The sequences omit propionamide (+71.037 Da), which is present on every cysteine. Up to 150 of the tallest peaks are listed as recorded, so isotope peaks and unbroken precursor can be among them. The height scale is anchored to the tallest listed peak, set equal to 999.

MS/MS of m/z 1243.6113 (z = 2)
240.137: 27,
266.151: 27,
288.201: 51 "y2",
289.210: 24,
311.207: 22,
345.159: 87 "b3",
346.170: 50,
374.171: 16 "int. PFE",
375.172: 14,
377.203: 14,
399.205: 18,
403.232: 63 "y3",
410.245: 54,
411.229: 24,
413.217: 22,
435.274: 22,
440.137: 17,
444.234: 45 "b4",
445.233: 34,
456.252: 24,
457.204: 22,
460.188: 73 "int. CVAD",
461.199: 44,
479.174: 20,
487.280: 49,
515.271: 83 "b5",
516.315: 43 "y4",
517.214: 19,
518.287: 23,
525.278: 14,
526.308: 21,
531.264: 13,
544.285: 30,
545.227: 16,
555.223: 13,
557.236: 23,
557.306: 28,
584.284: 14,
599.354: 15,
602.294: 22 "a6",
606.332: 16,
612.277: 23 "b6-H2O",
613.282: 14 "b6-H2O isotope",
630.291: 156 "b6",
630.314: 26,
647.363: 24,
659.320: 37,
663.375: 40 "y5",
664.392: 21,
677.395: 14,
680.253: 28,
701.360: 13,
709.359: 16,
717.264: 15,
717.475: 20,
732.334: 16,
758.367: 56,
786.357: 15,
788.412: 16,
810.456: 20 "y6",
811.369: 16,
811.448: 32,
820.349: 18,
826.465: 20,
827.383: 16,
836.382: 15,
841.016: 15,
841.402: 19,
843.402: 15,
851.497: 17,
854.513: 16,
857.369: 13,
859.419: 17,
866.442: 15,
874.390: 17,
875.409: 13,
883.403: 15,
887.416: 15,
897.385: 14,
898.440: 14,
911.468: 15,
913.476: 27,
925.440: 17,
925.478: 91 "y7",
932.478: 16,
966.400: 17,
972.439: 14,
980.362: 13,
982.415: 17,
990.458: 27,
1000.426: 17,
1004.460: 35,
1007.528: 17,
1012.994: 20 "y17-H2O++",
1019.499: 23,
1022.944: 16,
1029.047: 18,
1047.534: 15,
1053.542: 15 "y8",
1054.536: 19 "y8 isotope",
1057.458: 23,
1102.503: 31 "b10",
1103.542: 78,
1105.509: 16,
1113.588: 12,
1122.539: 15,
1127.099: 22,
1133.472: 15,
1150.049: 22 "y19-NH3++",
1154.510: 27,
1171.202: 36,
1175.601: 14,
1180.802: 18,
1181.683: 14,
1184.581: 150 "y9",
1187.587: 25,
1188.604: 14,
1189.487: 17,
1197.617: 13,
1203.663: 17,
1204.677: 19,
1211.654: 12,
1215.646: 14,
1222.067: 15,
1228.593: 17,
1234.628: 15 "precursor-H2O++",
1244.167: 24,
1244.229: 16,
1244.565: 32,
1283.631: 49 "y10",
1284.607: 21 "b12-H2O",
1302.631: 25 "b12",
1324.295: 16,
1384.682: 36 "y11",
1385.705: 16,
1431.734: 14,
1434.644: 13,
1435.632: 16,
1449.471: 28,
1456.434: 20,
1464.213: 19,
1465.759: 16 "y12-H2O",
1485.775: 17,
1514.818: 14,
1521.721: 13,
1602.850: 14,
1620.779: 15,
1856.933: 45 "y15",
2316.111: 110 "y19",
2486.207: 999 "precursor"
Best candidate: GICVADPFEVTVMQDFFIDLR (99%)
Modifications: only the fixed ones; Formula: C113H172N26O33S2; Calculated monoisotopic mass: 2485.2022 Da; Share of listed intensity explained: 49%; Taxon: Homo sapiens; Measured neutral mass: 2485.208 Da; Order not fixed by the main ion series: G1-I2, P7-V10, L20-R21

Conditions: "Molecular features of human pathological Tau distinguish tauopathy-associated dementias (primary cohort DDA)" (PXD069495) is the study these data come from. Material from Homo sapiens was analysed. The digesting enzyme was trypsin. MS/MS acquired on timsTOF Pro.